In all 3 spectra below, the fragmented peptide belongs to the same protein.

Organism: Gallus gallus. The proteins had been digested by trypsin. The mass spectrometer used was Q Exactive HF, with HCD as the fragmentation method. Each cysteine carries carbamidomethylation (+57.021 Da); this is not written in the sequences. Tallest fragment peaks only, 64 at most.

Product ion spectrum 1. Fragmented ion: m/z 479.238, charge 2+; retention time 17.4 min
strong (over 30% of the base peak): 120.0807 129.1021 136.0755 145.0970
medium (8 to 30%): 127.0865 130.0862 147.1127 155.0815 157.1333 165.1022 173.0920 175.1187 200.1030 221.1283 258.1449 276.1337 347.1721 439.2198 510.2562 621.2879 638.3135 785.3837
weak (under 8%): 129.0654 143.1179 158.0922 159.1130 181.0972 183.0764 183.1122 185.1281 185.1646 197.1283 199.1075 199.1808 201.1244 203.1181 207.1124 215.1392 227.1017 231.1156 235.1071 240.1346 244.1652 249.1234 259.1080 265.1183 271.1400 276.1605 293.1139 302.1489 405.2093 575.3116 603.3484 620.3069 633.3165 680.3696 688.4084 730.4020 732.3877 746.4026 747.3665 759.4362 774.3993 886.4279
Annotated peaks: 147.1127 is y1+ +K, 439.2198 is y3+ +YE, 510.2562 is y4+ +A, 638.3135 is y5+ +Q, 785.3837 is y6+ +F, 886.4279 is y7+ +T, 173.0920 is b2+ +AT, 129.1021 is y1-H2O+, 130.0862 is y1-NH3+, 258.1449 is y2-H2O+, 620.3069 is y5-H2O+, 621.2879 is y5-NH3+, 155.0815 is b2-H2O+, 302.1489 is b3-H2O+, 145.0970 is a2+, 200.1030 is QA internal, 207.1124 is AY-CO internal, 221.1283 is TF-CO internal, 235.1071 is AY internal, 249.1234 is TF internal, 265.1183 is YE-CO internal, 276.1337 is FQ internal, 293.1139 is YE internal, 347.1721 is FQA internal, 120.0807 is Imm-F, 136.0755 is Imm-Y
Proposed peptide: ATFQAYEK - 0.99

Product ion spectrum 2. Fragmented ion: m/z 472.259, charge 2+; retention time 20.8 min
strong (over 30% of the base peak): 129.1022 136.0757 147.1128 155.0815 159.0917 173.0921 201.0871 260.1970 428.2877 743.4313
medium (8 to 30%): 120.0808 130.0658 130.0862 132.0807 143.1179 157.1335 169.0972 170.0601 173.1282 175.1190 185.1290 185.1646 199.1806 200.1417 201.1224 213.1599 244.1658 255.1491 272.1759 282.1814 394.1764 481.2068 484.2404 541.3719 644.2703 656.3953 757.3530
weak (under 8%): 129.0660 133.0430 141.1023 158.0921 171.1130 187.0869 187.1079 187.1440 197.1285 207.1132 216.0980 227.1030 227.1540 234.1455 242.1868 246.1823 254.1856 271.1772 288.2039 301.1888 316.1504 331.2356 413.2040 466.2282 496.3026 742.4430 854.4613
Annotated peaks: 147.1128 is y1+ +K, 260.1970 is y2+ +I, 331.2356 is y3+ +A, 428.2877 is y4+ +P, 541.3719 is y5+ +L, 656.3953 is y6+ +D, 743.4313 is y7+ +S, 201.0871 is b2+ +AE, 129.1022 is y1-H2O+, 130.0862 is y1-NH3+, 242.1868 is y2-H2O+, 854.4613 is y8-H2O+, 173.0921 is a2+, 282.1814 is LPA internal, 316.1504 is SDL internal, 413.2040 is SDLP internal
Proposed peptide: AESDLPAIK - 0.99

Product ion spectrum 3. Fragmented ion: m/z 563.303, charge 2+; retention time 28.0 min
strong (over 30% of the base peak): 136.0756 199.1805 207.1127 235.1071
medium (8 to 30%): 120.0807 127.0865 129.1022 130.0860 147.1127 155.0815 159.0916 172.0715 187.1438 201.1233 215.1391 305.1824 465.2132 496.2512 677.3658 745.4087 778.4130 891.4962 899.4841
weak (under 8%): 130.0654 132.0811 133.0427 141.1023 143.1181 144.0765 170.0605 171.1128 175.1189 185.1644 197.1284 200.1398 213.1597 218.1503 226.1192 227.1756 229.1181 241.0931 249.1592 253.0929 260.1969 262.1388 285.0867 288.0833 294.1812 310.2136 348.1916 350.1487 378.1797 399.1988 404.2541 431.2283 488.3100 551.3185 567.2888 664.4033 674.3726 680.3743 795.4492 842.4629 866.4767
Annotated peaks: 147.1127 is y1+ +K, 218.1503 is y2+ +A, 378.1797 is y3+ +C, 465.2132 is y4+ +S, 677.3658 is y6+ +LV, 778.4130 is y7+ +T, 891.4962 is y8+ +L, 235.1071 is b2+ +AY, 348.1916 is b3+ +L, 129.1022 is y1-H2O+, 130.0860 is y1-NH3+, 200.1398 is y2-H2O+, 201.1233 is y2-NH3+, 431.2283 is b4-H2O+, 207.1127 is a2+, 185.1644 is LV-CO internal, 187.1438 is LT-CO internal, 197.1284 is LT-H2O internal, 213.1597 is LV internal, 215.1391 is LT internal, 133.0427 is Imm-C(cam), 136.0756 is Imm-Y
Proposed peptide: AYLTLVSCAK - 0.99
Probable co-eluting peptide: AYWDDGAQVLAPHDK, 3+, precursor 562.60. Ions: 262.1388 is y2+, 399.1988 is y3+, 496.2512 is y4+, 567.2888 is y5+, 680.3743 is y6+

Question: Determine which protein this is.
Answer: Annexin (ANXA13, A0A8V0XZA6).

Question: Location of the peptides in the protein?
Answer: ATFQAYEK (233-240), AYLTLVSCAK (261-270), AESDLPAIK (302-310).

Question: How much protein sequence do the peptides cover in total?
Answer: 8% coverage, from 27 of 342 residues.